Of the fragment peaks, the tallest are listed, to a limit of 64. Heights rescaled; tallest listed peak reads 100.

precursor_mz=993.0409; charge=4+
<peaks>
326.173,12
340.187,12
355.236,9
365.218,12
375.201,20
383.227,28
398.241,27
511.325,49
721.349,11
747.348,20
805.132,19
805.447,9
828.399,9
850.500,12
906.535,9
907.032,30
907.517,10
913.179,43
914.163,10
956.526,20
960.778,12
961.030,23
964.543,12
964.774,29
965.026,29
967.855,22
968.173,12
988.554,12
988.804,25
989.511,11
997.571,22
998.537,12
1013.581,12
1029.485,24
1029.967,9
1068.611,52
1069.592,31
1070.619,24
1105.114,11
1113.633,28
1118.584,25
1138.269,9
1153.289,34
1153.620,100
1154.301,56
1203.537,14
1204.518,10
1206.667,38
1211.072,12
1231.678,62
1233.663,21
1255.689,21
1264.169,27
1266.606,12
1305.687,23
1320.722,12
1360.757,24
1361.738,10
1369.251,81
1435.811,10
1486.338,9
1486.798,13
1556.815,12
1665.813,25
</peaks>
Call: IPTAKPELFAYPLDWSIVDSILMERRIRPWINK with an M+1 precursor (very likely)
Mods: none | Explained intensity: 56% | Taxon: Homo sapiens | Observed mass: 3968.134 Da (M+1 peak)
Matched peaks:
<peaks>
326.173,12 [int PLD]
340.187,12 [int PEL]
355.236,9 [a4]
365.218,12 [b4-H2O]
375.201,20 [unknown]
383.227,28 [b4]
398.241,27 [int PTAK]
511.325,49 [b5]
721.349,11 [unknown]
747.348,20 [unknown]
805.132,19 [unknown]
805.447,9 [unknown]
828.399,9 [unknown]
850.500,12 [b8]
906.535,9 [y14(2+)]
907.032,30 [y14(2+)+i]
907.517,10 [unknown]
913.179,43 [y22(3+)]
914.163,10 [unknown]
956.526,20 [unknown]
960.778,12 [unknown]
961.030,23 [unknown]
964.543,12 [unknown]
964.774,29 [unknown]
965.026,29 [unknown]
967.855,22 [unknown]
968.173,12 [unknown]
988.554,12 [prec-NH3(4+)]
988.804,25 [prec-NH3(4+)+i]
989.511,11 [unknown]
997.571,22 [b9]
998.537,12 [unknown]
1013.581,12 [y16(2+)]
1029.485,24 [unknown]
1029.967,9 [unknown]
1068.611,52 [b10]
1069.592,31 [unknown]
1070.619,24 [unknown]
1105.114,11 [y18-NH3(2+)]
1113.633,28 [y18(2+)]
1118.584,25 [unknown]
1138.269,9 [unknown]
1153.289,34 [y28(3+)]
1153.620,100 [y28(3+)+i]
1154.301,56 [unknown]
1203.537,14 [unknown]
1204.518,10 [unknown]
1206.667,38 [y19(2+)]
1211.072,12 [unknown]
1231.678,62 [b11]
1233.663,21 [unknown]
1255.689,21 [y20-NH3(2+)]
1264.169,27 [y20(2+)]
1266.606,12 [unknown]
1305.687,23 [unknown]
1320.722,12 [y21(2+)]
1360.757,24 [y22-NH3(2+)]
1361.738,10 [unknown]
1369.251,81 [y22(2+)]
1435.811,10 [unknown]
1486.338,9 [unknown]
1486.798,13 [unknown]
1556.815,12 [b14]
1665.813,25 [unknown]
</peaks>

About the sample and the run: Sample organism: Homo sapiens. Digestion protease: trypsin. The technique used to fragment the peptides was HCD.